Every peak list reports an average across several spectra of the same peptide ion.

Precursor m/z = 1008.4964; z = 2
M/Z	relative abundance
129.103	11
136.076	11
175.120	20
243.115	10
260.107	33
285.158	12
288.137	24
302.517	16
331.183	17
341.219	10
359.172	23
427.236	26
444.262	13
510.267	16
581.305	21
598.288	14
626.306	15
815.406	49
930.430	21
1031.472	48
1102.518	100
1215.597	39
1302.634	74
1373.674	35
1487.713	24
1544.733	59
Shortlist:
1. VGMALGNASIATDAYATAYR | secure
Modifications: none
Share of listed intensity explained: 86%
Protein: Cytochrome c-type biogenesis protein CcmH (ccmH, P0ABM9)
Location: 231-250
Order not fixed by the main ion series: V1-M3, A14-Y15, T17-Y19
Fragment ions: 175.120 [y1], 510.267 [y4], 581.305 [y5], 815.406 [y7], 930.430 [y8], 1031.472 [y9], 1102.518 [y10], 1215.597 [y11], 1302.634 [y12], 1373.674 [y13], 1487.713 [y14], 1544.733 [y15], 288.137 [b3], 359.172 [b4], 129.103 [a2], 331.183 [a4], 260.107 [internal GMA], 285.158 [internal LGN], 136.076 [imm(Y)]

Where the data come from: Sample species: Escherichia coli. The method of fragmentation was HCD.